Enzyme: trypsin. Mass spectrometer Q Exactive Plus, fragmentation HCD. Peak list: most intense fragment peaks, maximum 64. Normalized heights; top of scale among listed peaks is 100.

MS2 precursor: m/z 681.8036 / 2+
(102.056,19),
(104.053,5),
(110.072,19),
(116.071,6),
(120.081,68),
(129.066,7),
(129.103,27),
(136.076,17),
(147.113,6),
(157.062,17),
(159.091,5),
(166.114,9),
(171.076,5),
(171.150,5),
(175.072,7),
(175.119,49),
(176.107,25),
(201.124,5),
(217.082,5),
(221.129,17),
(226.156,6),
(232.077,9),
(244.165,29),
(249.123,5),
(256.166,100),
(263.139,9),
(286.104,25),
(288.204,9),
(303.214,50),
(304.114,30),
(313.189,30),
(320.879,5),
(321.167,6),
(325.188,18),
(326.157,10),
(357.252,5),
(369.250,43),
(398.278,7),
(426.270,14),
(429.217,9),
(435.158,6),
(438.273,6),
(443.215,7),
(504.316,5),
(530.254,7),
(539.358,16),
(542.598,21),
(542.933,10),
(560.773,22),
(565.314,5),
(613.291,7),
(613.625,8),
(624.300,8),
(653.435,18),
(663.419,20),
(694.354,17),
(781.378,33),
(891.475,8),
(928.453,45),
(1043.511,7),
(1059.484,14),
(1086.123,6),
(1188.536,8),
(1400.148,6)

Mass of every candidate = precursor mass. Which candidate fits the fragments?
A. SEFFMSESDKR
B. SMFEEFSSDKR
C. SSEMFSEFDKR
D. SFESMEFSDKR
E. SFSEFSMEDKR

Choice C (SSEMFSEFDKR). Matched b and y ions: 3 for A, 2 for B, 12 for C, 3 for D and 2 for E.

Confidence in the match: 99%
Labelled peaks: 120.081 Imm-F | 303.214 y2 | 175.119 y1 | 928.453 y7 | 781.378 y6 | 304.114 b3 | 286.104 b3-H2O | 102.056 Imm-E | 157.062 b2-H2O | 694.354 y5 | 1059.484 y8 | 1188.536 y9 | 530.254 y8^2 | 175.072 b2 | 435.158 b4 | 565.314 y4 | 104.053 Imm-M